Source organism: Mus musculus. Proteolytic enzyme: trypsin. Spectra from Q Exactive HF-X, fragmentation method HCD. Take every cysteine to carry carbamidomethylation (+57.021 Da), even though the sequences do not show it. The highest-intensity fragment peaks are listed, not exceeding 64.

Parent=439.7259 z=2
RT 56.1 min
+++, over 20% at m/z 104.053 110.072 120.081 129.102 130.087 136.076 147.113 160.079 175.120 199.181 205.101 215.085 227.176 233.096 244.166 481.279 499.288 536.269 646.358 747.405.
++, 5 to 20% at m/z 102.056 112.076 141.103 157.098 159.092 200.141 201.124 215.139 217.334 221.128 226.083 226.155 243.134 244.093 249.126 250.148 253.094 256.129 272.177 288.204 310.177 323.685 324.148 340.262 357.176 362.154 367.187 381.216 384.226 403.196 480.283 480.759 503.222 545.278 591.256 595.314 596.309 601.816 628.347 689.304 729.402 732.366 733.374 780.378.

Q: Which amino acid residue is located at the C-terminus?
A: Lysine, written K.

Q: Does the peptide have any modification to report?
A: No, nothing to report.

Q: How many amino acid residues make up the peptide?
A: The peptide has 8 residues.

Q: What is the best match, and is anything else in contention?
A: MTFPGTPK, 99%

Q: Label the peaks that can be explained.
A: {"147.113": "y1+", "244.166": "y2+", "499.288": "y5+", "250.148": "y5++", "646.358": "y6+", "323.685": "y6++", "747.405": "y7+", "233.096": "b2+", "129.102": "y1-H2O+", "130.087": "y1-NH3+", "226.155": "y2-H2O+", "384.226": "y4-H2O+", "481.279": "y5-H2O+", "628.347": "y6-H2O+", "215.085": "b2-H2O+", "362.154": "b3-H2O+", "205.101": "a2+", "221.128": "int(TF-CO)", "249.126": "int(TF)", "256.129": "int(PGT)", "403.196": "int(TFPG)", "104.053": "imm(M)", "120.081": "imm(F)"}
Probably mixed in: IIENLHDVAYK/3 at m/z 438.91, with b2+ 227.176, y2+ 310.177, y3+ 381.216, y4+ 480.283, y5+ 595.314, y6+ 732.366